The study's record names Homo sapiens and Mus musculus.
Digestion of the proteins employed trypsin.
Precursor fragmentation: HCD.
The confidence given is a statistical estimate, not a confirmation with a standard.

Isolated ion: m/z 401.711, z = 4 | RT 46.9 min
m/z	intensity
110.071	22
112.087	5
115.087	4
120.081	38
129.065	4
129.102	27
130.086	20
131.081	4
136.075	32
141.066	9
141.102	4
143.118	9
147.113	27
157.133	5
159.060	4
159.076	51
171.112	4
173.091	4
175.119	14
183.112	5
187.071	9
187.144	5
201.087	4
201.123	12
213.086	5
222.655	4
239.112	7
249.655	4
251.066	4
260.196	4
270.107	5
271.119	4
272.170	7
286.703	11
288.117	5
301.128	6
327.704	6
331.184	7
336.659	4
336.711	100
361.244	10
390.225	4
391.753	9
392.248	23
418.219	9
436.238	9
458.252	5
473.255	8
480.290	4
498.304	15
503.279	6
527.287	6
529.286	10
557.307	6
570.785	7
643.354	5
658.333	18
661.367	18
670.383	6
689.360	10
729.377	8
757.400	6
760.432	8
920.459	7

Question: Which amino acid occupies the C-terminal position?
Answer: Lysine, written K.

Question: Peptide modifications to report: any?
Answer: No, there is none to report.

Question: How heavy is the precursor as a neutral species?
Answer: Mass (neutral) 1602.815 Da, computed as (m/z − 1.00728) × 4.

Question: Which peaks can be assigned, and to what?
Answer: {"147.113": "y1", "260.196": "y2", "361.244": "y3", "498.304": "y4", "249.655": "y4++", "661.367": "y5", "331.184": "y5++", "760.432": "y6", "473.255": "y12+++", "187.071": "b2", "129.102": "y1-H2O", "130.086": "y1-NH3", "480.290": "y4-H2O", "643.354": "y5-H2O", "436.238": "y7-H2O++", "557.307": "y10-NH3++", "159.076": "a2", "458.252": "int(MRLG)", "110.071": "immonium H", "112.087": "immonium R-NH3", "136.075": "immonium Y"}

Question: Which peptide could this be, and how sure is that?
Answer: DAMRLGAEVYHTLK - 0.98

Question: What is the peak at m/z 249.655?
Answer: The peak at m/z 249.655 belongs to y4++, i.e. the last 4 residues (HTLK), charge 2+.

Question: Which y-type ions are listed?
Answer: y1, y2, y3, y4, y5, y6 and y12.

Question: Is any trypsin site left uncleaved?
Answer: Missed sites: 1, after R4.

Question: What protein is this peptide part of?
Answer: Gamma-enolase (ENO2, P09104, Homo sapiens), residues 180 to 193; number of other genes with the same peptide: 1.